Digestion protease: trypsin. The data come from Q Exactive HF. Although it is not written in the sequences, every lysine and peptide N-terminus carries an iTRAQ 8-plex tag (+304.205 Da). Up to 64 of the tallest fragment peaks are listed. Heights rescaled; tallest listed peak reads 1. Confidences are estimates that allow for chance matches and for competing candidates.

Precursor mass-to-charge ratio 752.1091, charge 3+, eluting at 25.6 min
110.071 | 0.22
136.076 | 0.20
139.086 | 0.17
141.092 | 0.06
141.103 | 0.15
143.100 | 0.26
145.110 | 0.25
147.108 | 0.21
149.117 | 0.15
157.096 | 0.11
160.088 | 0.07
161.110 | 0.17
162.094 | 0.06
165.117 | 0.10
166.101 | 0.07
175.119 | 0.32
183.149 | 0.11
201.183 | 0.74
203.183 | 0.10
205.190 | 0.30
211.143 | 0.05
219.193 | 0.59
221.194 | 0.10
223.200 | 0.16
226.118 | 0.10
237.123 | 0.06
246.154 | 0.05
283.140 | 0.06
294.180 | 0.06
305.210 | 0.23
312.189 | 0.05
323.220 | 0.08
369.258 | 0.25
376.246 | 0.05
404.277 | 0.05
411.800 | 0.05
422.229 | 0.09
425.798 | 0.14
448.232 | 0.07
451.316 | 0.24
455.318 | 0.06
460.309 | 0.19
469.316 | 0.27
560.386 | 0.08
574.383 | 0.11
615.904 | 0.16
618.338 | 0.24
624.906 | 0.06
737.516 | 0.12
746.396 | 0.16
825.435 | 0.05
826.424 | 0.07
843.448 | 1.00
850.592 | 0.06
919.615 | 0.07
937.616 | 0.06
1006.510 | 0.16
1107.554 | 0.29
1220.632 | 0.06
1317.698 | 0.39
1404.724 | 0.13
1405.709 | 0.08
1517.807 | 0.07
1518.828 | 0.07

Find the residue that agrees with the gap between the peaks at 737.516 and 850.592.
Here the gap is 113.076, a match for leucine or isoleucine (L/I) with its residue mass of 113.084.

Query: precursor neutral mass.
First m/z − 1.00728, then × 3: 2253.305 Da.

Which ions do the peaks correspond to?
{"y1 +R": 175.119, "y2 +A": 246.154, "y4 +AM": 448.232, "y6 +GL": 618.338, "y7 +Q": 746.396, "y8 +P": 843.448, "y8++": 422.229, "y9 +Y": 1006.510, "y10 +T": 1107.554, "y11 +I": 1220.632, "y12 +P": 1317.698, "y13 +S": 1404.724, "y14 +L": 1517.807, "b1 +K": 737.516, "b1++": 369.258, "b2 +L": 850.592, "b2++": 425.798, "b3 +S": 937.616, "b3++": 469.316, "b5++ +PI": 574.383, "b6++ +T": 624.906, "y8-NH3": 826.424, "b3-H2O": 919.615, "b3-H2O++": 460.309, "b6-H2O++": 615.904, "internal PI-CO": 183.149, "internal PI": 211.143, "internal PQ": 226.118, "internal PQG": 283.140, "internal PIT-H2O": 294.180, "internal PIT": 312.189, "immonium Y": 136.076, "cleaved tag": 305.210}

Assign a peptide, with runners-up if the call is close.
KLSPITYPQGLAMAR
Confidence: 99%

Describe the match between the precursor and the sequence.
The calculated m/z comes out at 752.1116, for an error of -3.3 ppm.